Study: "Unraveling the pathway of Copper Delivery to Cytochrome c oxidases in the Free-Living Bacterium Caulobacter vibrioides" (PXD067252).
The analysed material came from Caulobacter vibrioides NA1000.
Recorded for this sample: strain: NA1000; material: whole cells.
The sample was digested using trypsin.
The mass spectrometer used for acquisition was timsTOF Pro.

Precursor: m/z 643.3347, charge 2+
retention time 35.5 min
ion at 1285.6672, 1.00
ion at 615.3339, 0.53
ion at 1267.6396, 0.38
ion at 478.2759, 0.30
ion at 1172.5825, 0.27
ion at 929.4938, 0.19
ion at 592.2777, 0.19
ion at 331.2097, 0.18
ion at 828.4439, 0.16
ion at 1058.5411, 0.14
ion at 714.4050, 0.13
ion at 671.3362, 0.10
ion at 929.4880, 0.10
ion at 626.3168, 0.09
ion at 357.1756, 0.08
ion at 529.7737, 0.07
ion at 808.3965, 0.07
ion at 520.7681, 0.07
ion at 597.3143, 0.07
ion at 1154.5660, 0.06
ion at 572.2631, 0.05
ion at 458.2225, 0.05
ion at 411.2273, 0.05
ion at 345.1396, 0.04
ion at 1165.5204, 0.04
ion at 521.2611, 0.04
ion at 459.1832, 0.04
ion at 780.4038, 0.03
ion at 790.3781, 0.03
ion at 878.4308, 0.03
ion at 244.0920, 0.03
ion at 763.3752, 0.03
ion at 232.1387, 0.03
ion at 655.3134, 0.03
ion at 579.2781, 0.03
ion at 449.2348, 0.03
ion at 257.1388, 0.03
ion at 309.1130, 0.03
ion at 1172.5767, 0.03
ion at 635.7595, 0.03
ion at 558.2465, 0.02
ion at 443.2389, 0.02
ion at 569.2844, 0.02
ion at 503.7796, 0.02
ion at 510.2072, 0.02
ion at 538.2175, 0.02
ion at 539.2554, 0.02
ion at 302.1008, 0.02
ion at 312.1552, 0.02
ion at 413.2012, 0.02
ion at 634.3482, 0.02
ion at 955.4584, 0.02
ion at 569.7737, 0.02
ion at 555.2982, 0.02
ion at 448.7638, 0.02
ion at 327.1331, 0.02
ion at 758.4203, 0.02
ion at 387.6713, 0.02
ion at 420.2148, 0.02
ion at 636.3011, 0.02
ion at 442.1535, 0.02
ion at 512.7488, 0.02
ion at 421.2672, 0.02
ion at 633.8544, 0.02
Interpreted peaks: precursor (1285.6672); y5 (615.3339); y4 (478.2759); y10 (1172.5825); y8 (929.4938); y3 (331.2097); y7 (828.4439); y9 (1058.5411); y6 (714.4050); b6 (671.3362); b3 (357.1756); y9(2+) (529.7737); b7 (808.3965); y9-18(2+) (520.7681); y10-18 (1154.5660); b5 (572.2631); b4 (458.2225); internal NET (345.1396); y9-17(2+) (521.2611); internal NETN (459.1832); a7 (780.4038); b7-18 (790.3781); internal NE (244.0920); y2 (232.1387); b8 (955.4584)
Candidates, best first: {"LNETNVHFVGR": "99%"}
Calculated monoisotopic mass: 1284.6575 Da | Measured neutral mass: 1284.655 Da | Specificity: one end was not made by the enzyme | Residues whose order the peaks leave open: G10-R11